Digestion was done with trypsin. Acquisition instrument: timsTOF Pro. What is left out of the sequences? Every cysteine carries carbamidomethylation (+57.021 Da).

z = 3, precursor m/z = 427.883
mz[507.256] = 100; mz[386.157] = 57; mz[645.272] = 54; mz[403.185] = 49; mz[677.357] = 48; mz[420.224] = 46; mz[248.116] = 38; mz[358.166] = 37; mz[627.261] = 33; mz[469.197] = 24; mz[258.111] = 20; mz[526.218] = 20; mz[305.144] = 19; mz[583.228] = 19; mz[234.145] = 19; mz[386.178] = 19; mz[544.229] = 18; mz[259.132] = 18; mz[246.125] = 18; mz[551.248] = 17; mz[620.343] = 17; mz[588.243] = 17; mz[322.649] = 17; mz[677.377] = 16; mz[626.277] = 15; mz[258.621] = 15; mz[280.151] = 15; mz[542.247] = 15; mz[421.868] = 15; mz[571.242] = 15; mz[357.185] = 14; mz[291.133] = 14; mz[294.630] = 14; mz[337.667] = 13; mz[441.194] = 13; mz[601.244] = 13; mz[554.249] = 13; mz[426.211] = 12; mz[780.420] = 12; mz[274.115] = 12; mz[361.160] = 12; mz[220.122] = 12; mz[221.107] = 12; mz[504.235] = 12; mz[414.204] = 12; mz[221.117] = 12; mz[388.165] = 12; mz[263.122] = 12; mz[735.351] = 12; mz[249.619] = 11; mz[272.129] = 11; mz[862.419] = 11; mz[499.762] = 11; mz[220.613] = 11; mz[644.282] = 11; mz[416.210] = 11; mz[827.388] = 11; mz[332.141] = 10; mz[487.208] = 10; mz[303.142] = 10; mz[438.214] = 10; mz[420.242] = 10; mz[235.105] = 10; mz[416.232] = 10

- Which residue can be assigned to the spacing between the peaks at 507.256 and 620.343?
  The separation is 113.087, consistent with leucine or isoleucine (L/I) at residue mass 113.084.

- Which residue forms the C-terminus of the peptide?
  K (lysine).

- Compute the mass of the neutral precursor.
  1280.627 Da [(m/z − 1.00728) × 3].

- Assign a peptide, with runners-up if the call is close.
  QHHTTGLSWSK
Est. probability: 0.99
Runners-up: none found

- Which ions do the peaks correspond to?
  234.145 -> y(2); 248.116 -> b(2)-H2O; 294.630 -> b(5)-NH3 2+; 303.142 -> b(5) 2+; 322.649 -> b(6)-H2O 2+; 386.157 -> b(3)-NH3; 403.185 -> b(3); 420.224 -> y(3); 487.208 -> b(4)-NH3; 499.762 -> y(9)-H2O 2+; 504.235 -> b(4); 507.256 -> y(4); 620.343 -> y(5); 644.282 -> b(6)-H2O; 645.272 -> b(6)-NH3; 677.357 -> y(6); 862.419 -> b(8)

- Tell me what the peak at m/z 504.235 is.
  Peak at m/z 504.235, assigned b(4): the first 4 residues (QHHT), charge 1+.

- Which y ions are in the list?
  y2, y3, y4, y5 and y6.